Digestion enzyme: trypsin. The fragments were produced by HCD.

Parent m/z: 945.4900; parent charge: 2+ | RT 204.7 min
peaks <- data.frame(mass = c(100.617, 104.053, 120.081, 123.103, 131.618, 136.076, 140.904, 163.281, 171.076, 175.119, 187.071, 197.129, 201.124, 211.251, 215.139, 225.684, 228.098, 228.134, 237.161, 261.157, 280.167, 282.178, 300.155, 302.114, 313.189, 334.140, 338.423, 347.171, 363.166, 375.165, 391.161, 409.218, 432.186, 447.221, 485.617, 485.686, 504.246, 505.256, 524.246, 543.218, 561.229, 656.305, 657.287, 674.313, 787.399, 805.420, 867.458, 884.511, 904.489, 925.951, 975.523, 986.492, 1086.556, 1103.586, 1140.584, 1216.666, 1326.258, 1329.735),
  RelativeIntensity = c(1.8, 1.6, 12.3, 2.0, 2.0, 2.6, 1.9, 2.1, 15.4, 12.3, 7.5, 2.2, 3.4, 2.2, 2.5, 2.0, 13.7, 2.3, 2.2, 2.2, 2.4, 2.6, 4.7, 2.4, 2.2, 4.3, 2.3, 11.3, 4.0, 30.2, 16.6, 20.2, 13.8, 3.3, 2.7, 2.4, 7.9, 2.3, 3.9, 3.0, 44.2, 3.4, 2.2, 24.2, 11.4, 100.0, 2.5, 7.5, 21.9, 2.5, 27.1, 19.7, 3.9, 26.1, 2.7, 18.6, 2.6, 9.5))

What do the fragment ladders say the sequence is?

The precursor is at m/z 945.4900, its charge is 2+, and its neutral mass is 1888.965 Da.

y series, read from the C-terminus, beginning at water plus a proton (19.018):
y1 175.119: +156.101 = R
y3 409.218: +234.099 = possibly A + Y, or F + S, or H + P (order not shown)
y4 524.246: +115.028 = D
y? 805.420: +281.174 = an unassigned stretch
y? 904.489: +99.069 = V
y? 975.523: +71.034 = A
y? 1103.586: +128.063 = Q
y? 1216.666: +113.080 = L/I
Subtract the last y ion from the whole peptide (MH+): 673.31 = an unassigned stretch

b ladder (N-terminus first), start = proton (1.007):
b1 171.076: +170.069 = Q with the terminal +42.01
b2 228.098: +57.022 = G
b3 375.165: +147.067 = F
b4 432.186: +57.021 = G
b5 561.229: +129.043 = E
b6 674.313: +113.084 = L/I
b7 787.399: +113.086 = L/I
b9 986.492: +199.093 = possibly A + Q (order not shown)

What the steps support is [+42.0106]-QGFGELLQAV(281.174 Da)D(234.099 Da)R; they leave the rest open. L is written for L/I.

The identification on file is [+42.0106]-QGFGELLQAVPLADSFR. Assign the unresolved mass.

281.174 Da is PLA, whose residues add up to 281.174.
234.099 Da is SF, whose residues add up to 234.100.
Peptide mass: 1888.968 Da (calculated).

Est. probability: 99%
Ions assigned:
mz,ion
175.119,y1
409.218,y3
524.246,y4
805.420,y7
904.489,y8
975.523,y9
1103.586,y10
1216.666,y11
171.076,b1
228.098,b2
375.165,b3
432.186,b4
561.229,b5
674.313,b6
787.399,b7
986.492,b9
1086.556,y10-NH3
543.218,b5-H2O
656.305,b6-H2O
657.287,b6-NH3
347.171,a3
187.071,GE internal
197.129,VP internal
282.178,PLA internal
300.155,GEL internal
334.140,FGE internal
391.161,GFGE internal
447.221,FGEL internal
120.081,imm(F)